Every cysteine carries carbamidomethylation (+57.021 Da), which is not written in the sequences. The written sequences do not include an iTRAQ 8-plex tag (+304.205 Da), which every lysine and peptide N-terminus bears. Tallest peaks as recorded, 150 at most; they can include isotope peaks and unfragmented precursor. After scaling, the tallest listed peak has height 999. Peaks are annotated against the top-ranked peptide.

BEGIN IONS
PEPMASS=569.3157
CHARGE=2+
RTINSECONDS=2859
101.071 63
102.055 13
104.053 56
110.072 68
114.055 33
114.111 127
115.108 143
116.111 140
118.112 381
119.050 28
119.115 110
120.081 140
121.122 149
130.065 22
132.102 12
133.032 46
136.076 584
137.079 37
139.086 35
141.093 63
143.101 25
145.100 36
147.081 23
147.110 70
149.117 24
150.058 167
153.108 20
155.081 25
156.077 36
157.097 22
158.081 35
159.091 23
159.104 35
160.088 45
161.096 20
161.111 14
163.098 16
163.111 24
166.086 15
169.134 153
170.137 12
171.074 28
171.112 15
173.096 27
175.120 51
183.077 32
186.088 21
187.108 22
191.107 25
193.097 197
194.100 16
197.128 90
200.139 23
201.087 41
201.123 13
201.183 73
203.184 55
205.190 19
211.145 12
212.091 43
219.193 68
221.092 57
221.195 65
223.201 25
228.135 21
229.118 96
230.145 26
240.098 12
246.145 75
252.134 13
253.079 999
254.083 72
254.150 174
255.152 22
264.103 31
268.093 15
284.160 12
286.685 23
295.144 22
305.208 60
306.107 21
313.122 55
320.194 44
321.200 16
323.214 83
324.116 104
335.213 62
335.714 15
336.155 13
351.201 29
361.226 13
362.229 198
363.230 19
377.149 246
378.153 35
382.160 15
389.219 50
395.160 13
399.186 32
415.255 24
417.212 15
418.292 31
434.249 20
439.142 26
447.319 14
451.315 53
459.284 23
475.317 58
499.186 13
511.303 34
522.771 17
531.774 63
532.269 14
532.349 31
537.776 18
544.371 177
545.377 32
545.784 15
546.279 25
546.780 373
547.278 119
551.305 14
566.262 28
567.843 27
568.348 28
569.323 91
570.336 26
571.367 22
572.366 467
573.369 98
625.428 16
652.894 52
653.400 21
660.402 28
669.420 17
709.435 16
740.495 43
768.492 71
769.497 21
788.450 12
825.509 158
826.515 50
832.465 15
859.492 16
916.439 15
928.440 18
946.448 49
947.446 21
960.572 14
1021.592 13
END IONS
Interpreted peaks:
y1 150.06
y2 313.12
y5 566.26
b1 362.23
b2 459.28
b3 572.37
b4 669.42
b5 768.49
b6 825.51
a3 544.37
a5 740.50
internal PVG 254.15
internal PVGY 417.21
immonium M 104.05
immonium Y 136.08
tag reporter 114.11
tag reporter 115.11
tag reporter 116.11
tag reporter 118.11
tag reporter 119.12
tag reporter 121.12
immonium Y M+1 137.08
internal PVG M+1 255.15
b1 M+1 363.23
a3 M+1 545.38
b3 M+1 573.37
b5 M+1 769.50
b6 M+1 826.52
Likeliest peptide: GPLPVGYM
Certainty: confident, 99%
Modified residues: only the fixed ones
Chemical formula: C46[13C]7H84N11[15N]O13S
Monoisotopic mass: 1136.6207 Da
Precursor error: -3.4 ppm
Bonds covered: 7 of 7
Measured neutral mass: 1136.617 Da
Residues the ladder does not order: none

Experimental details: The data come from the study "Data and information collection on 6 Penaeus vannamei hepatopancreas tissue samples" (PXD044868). Organism: Penaeus vannamei. Sample details: material: hepatopancreas; treatment: white spot syndrome virus infection; time: 12 h post infection. Digestion: trypsin. Data were collected on Q Exactive HF.